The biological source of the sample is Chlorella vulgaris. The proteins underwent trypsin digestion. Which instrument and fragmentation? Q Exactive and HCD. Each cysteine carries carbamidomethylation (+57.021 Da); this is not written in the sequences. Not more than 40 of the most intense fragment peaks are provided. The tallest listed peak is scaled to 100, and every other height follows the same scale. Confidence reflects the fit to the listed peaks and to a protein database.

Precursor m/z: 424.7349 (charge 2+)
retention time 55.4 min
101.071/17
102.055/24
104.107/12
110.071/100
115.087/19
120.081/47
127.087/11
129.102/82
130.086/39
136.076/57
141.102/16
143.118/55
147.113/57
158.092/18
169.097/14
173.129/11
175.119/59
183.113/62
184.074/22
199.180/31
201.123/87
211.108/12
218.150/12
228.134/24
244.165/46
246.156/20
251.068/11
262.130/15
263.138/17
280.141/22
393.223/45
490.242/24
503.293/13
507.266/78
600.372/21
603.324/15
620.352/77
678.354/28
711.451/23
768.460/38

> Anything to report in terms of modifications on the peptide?
Negative.

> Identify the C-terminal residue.
Arginine (R)

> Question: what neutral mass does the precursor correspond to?
A neutral mass of 847.455 Da follows from (m/z − 1.00728) × 2.

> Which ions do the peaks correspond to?
102.055 is a1, 120.081 is imm. F, 158.092 is y1-NH3, 175.119 is y1, 201.123 is a2, 211.108 is b2-H2O, 246.156 is y2, 393.223 is y3, 490.242 is y4-NH3, 507.266 is y4, 620.352 is y5

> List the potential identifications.
EVLNFAR
ID confidence: near certain

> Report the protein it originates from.
NAD(P)-binding domain-containing protein (D9Q98_000565, A0A9D4TYC5), residues 109 to 115.